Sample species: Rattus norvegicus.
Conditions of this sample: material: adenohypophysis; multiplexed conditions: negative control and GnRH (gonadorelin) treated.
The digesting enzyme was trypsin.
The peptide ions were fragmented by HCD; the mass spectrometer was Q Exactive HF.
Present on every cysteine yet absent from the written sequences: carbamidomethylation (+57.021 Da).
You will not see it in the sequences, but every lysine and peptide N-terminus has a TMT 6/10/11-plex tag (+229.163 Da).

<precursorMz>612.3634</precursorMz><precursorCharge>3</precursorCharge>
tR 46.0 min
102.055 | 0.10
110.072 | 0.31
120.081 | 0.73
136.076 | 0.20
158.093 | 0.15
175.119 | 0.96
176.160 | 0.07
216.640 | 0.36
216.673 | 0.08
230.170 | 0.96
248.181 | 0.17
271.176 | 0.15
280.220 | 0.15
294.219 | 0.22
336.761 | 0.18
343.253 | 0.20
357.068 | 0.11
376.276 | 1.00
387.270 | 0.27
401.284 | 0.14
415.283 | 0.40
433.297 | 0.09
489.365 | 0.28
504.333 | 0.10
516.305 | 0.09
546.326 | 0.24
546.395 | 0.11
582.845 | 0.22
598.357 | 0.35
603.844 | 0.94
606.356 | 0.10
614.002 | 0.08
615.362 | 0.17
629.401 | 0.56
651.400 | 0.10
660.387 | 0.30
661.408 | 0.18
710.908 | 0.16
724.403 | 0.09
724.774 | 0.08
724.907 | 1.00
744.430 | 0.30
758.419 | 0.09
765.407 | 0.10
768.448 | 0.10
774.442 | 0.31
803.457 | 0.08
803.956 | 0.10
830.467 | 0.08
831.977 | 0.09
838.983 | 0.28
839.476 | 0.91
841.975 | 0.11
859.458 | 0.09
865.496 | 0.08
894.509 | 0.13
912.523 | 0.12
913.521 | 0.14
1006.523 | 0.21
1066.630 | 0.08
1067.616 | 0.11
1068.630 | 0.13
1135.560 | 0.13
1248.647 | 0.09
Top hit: KIEFDDLEVIR
Probability: 0.99
Chemical formula: C78[13C]8H141N17[15N]2O24 | Backbone bonds with an ion: 10 of 10 | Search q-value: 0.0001 | Stretches of unproven order: none
Assignments:
immonium E 102.055
immonium F 120.081
y1-17 158.093
y1 175.119
intact tag 230.170
y2-17 271.176
b1^2 294.219
y3 387.270
b3^2 415.283
b5^2 546.326
b6^2 603.844
p-18^3 606.356
y5 629.401
b7^2 660.387
b8^2 724.907
y6 744.430
b9^2 774.442
y7 859.458
y8 1006.523
y9 1135.560
y10 1248.647